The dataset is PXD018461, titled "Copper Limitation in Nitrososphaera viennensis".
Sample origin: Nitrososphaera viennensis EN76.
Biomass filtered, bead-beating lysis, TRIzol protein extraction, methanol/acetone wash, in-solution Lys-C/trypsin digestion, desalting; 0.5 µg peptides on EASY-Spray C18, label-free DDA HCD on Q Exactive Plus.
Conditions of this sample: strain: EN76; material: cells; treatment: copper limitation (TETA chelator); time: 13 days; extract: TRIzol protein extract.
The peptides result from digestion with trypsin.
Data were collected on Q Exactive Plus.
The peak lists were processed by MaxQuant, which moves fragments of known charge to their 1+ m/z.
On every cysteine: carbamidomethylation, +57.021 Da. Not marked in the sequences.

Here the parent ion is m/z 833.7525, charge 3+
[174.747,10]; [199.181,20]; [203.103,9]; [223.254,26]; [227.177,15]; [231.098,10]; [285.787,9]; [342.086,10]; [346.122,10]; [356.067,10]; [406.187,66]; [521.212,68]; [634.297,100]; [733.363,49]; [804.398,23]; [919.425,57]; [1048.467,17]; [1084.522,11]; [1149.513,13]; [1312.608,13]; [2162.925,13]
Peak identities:
- 406.187: y3 +ACR
- 521.212: y4 +D
- 634.297: y5 +L
- 733.363: y6 +V
- 804.398: y7 +A
- 919.425: y8 +D
- 1048.467: y9 +E
- 1149.513: y10 +T
- 227.177: b2 +IL
- 199.181: a2
- 203.103: internal TE-CO
- 231.098: internal TE
- 346.122: internal TED
Candidate peptides:
  ILLNFSGITDLYTEDAVLDACR (strong)
PTMs: only the fixed ones
Mass error: -0.2 ppm
Matched intensity: 82%
Bonds covered: 9 of 21
Protein match: Putative dihydroorotate dehydrogenase (NVIE_028390, A0A060HNR5)
Residues: 192-213
Neutral mass: 2498.236 Da